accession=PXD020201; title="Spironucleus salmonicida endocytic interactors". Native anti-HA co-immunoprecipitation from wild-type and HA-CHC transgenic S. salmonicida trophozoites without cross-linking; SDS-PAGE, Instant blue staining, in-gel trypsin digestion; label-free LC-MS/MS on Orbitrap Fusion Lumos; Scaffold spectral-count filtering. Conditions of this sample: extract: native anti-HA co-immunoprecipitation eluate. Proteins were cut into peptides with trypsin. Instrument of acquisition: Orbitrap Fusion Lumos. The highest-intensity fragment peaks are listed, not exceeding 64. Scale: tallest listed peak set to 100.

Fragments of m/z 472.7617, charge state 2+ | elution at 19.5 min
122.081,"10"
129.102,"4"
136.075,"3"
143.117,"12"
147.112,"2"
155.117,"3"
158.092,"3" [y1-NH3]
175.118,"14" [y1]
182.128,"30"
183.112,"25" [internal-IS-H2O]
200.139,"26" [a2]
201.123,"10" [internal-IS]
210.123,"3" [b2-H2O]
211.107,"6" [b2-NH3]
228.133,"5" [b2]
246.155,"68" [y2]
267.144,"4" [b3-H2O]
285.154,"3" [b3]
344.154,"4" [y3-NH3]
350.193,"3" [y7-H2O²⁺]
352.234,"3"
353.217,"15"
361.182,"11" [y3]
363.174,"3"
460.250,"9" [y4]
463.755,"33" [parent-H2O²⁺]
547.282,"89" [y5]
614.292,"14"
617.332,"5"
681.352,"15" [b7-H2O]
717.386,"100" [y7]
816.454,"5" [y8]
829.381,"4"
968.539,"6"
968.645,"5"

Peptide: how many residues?
9 residues in total.

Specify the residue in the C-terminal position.
R = arginine.

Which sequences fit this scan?
QVGISVDAR
Match confidence: 99%

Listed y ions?
y1, y2, y3, y4, y5, y7 and y8.